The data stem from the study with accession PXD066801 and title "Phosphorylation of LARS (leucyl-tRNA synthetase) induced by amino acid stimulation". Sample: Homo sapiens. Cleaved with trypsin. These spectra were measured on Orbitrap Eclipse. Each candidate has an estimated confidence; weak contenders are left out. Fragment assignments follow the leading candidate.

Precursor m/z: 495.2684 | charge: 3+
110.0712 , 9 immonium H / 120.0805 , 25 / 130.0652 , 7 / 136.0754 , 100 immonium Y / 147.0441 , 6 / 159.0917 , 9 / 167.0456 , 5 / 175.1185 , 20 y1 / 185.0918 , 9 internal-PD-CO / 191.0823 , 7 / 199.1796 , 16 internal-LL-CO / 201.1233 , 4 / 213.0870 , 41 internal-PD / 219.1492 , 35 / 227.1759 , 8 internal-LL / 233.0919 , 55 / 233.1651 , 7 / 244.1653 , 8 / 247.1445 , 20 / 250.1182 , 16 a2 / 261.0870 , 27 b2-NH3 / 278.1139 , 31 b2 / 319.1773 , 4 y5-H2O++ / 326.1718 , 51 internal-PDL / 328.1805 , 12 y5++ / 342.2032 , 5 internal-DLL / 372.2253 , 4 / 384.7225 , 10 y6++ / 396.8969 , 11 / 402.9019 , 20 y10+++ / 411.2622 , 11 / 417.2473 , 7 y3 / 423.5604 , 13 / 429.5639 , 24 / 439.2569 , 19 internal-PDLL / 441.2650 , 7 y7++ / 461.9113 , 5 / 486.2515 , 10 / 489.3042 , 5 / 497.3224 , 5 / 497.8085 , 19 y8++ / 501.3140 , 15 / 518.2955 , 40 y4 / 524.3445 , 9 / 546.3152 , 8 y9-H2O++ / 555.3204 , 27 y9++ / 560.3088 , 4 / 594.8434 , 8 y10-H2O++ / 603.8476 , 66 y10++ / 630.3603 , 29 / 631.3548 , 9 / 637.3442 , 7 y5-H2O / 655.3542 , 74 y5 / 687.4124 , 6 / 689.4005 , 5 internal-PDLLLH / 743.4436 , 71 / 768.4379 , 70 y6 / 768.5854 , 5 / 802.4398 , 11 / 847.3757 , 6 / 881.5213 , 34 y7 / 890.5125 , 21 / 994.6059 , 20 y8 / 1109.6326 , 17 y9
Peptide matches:
1. YNPDLLLHTLER (confidence 99%)
PTMs: none
Molecular formula: C67H106N18O20
Calculated mass: 1482.7831 Da
Share of listed intensity explained: 64%
Backbone bonds with an ion: 9 of 11
Protein: Importin-8 (IPO8, O15397)
Taxon: Homo sapiens
Termini: one end was not made by the enzyme
Order not shown by the fragments: Y1-N2, L10-E11